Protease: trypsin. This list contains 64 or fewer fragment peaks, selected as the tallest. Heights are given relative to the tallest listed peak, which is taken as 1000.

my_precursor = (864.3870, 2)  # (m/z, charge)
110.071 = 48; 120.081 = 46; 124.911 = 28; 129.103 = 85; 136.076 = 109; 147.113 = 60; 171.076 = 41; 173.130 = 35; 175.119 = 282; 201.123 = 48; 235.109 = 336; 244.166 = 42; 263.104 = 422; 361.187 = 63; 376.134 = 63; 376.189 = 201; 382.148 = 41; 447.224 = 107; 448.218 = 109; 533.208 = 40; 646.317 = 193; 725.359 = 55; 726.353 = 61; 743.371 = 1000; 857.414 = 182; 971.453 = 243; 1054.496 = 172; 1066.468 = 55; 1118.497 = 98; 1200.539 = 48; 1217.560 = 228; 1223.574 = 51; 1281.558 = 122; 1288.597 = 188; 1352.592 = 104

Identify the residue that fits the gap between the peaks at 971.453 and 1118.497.
The difference is 147.044, which corresponds to methionine (M) with oxidation, residue mass 147.035.

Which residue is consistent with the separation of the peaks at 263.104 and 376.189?
Measured gap 113.085 versus residue mass 113.084: a match to leucine or isoleucine (L/I).

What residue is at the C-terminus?
Arginine (R).

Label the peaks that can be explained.
immonium F 120.081, immonium Y 136.076, y1+ 175.119, a2+ 235.109, b2+ 263.104, y3+ 361.187, b3+ 376.189, int AYM[+15.9949] 382.148, b4+ 447.224, y4+ 448.218, y6+ 646.317, y7-H2O+ 725.359, y7-NH3+ 726.353, y7+ 743.371, y8+ 857.414, y9+ 971.453, y10-CH4SO+ 1054.496, y10+ 1118.497, y11-CH4SO+ 1217.560, y11+ 1281.558, y12-CH4SO+ 1288.597, y12+ 1352.592

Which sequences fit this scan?
DFIAYM[+15.9949]NNPPTSADR (almost certain)

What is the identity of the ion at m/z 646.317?
The m/z 646.317 peak is y6+, meaning the last 6 residues (PTSADR), charge 1+.

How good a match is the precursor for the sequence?
The theoretical m/z is 864.3883, which gives an error of -1.5 ppm.

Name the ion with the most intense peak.
m/z 743.371 = y7+; the last 7 residues (PPTSADR), charge 1+.